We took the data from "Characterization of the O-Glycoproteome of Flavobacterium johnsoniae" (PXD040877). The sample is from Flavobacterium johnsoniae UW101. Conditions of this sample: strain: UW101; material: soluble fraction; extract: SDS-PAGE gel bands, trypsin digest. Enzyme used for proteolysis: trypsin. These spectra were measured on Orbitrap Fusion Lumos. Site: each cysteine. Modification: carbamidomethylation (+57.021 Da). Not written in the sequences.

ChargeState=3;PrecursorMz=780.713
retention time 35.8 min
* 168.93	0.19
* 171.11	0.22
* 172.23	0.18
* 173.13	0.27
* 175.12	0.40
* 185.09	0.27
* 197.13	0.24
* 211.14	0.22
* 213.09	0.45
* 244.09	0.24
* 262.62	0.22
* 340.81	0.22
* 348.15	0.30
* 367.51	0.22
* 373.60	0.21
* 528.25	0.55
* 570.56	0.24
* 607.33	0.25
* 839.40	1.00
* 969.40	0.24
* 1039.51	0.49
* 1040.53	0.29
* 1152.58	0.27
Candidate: EPSVAVTM[Oxidation]DELLTVPVDHESR
Est. probability: 90%
Mods: oxidation on M8 | Chemical formula: C99H162N26O37S | Matched intensity: 38% | Neutral mass: 2339.117 Da | Residues whose order the peaks leave open: E1-L11, T13-V14, P15-D17, H18-S20
Identified fragments: 175.12 (y1), 528.25 (y4), 839.40 (y7), 1039.51 (y9), 1152.58 (y10)